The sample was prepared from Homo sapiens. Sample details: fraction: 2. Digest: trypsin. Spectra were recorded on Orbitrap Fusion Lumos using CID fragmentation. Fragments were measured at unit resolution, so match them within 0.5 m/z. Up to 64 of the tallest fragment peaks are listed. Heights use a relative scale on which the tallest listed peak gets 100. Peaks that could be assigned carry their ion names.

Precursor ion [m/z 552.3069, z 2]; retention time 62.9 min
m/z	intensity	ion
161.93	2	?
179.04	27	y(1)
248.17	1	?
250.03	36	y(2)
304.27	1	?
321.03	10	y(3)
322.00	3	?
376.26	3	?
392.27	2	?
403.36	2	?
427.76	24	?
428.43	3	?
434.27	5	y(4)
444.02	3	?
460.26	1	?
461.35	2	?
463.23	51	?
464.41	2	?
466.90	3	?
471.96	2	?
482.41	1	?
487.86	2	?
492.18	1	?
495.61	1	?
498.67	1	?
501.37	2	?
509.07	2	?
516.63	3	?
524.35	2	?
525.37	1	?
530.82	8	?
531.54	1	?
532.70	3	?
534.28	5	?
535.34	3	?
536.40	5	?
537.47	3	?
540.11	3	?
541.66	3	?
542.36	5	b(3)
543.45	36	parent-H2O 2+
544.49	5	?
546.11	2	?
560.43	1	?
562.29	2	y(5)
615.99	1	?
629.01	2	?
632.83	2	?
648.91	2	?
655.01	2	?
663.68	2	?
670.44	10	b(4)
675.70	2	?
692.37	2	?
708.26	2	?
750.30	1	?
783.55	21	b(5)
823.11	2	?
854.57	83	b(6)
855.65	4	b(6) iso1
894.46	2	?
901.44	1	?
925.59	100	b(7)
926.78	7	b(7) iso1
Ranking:
1. [+229.1629]-QALQLAAC[+57.0215] - 0.99
Calculated mass: 1102.6008 Da
Precursor error: -1.4 ppm
Bonds covered: 5 of 7
Cleavage: one end was not made by the enzyme
Order not shown by the fragments: Q1-L3